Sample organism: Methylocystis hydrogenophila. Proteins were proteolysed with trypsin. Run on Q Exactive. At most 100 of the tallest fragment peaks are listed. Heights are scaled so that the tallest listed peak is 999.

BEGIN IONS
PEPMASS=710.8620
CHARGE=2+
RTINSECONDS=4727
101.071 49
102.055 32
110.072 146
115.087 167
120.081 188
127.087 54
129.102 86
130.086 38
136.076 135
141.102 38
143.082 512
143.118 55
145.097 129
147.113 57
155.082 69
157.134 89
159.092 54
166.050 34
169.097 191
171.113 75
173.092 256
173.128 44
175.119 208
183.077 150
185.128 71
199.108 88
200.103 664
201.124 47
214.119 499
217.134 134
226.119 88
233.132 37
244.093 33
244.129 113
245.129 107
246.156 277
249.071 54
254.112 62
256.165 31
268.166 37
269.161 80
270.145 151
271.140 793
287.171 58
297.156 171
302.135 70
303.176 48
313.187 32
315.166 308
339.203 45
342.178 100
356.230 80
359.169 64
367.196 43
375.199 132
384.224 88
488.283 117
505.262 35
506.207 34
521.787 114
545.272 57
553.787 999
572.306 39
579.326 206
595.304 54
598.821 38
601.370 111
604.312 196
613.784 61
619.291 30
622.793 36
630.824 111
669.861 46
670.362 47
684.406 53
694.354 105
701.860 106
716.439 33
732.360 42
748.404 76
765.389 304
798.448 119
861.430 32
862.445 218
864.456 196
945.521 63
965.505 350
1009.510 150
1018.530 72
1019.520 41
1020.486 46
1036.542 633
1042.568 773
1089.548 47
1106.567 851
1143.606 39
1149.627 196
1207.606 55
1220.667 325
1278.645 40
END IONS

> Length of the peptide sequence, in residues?
Peptide length = 13 residues.

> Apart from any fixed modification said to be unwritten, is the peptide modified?
Yes, oxidation on M8.

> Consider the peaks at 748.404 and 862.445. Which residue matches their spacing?
gap=114.041; residue=asparagine (N); residue mass=114.043

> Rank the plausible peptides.
AAATPFNM[Oxidation]ILEAR (90%)

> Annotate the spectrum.
553.787 y9^2; 1106.567 y9; 1042.568 y9-CH4SO; 143.082 b2; 214.119 b3; 315.166 b4; 246.156 y2; 862.445 y7; 175.119 y1; 604.312 y10^2; 120.081 imm. F; 297.156 b4-H2O; 115.087 a2; 270.145 internal ATP; 1009.510 y8; 375.199 y3; 798.448 y7-CH4SO; 488.283 y4; 521.787 y9-CH4SO^2; 244.129 internal AAT; 601.370 y5; 630.824 y11-H2O^2; 701.860 prec-H2O^2; 226.119 internal AAT-H2O; 748.404 y6; 359.169 internal PFN; 945.521 y8-CH4SO; 287.171 a4; 545.272 y9-NH3^2; 1207.606 y10; 595.304 y10-H2O^2; 684.406 y6-CH4SO; 1089.548 y9-NH3; 1278.645 y11; 505.262 y8^2; 506.207 internal PFNM[Oxidation]; 102.055 imm. E; 619.291 internal PFNM[Oxidation]I

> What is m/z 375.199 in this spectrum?
m/z: 375.199 | Ion: y3 | Description: the last 3 residues (EAR), charge 1+